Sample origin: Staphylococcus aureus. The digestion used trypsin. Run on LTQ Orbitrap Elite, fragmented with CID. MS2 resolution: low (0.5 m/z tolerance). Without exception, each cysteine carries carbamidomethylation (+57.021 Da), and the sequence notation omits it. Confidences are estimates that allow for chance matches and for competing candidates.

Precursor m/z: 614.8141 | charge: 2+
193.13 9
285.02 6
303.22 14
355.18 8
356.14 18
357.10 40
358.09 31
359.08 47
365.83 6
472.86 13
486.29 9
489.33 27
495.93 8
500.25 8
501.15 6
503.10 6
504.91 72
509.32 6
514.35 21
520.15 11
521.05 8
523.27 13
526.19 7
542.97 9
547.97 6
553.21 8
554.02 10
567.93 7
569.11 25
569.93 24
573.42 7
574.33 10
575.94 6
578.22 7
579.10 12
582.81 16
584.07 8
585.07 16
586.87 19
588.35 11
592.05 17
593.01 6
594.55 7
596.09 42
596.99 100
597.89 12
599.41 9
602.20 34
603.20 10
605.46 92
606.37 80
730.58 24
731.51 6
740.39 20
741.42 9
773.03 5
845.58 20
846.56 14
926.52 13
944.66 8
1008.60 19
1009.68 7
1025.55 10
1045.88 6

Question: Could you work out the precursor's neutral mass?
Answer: 1227.614 Da, which is the difference m/z − 1.00728 multiplied by 2.

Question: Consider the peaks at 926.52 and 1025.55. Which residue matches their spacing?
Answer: Between the peaks lies a gap of 99.03, matching valine (V), for which the residue mass is 99.07.

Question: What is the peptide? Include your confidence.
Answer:
* GYYDKIGEVGK (prob. 99%)

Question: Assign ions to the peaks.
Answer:
m/z 605.46: prec-18(2+)
m/z 504.91: y9(2+)
m/z 489.33: y5
m/z 730.58: y7
m/z 845.58: y8
m/z 740.39: b6
m/z 1008.60: y9
m/z 356.14: a3
m/z 846.56: y8+i
m/z 303.22: y3
m/z 926.52: b8
m/z 1025.55: b9
m/z 193.13: a2
m/z 741.42: b6+i
m/z 1009.68: y9+i
m/z 731.51: y7+i
m/z 365.83: y7(2+)

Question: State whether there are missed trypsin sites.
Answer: 1, C-terminal to K5.

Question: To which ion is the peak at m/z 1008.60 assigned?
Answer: m/z 1008.60 is labelled y9, which refers to the last 9 residues (YDKIGEVGK), charge 1+.

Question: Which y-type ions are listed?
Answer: y3, y5, y7, y8 and y9.

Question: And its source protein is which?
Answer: Bifunctional autolysin (atl, P0C5Z8), residues 1237 to 1247; the same sequence is also encoded elsewhere (other genes: 16).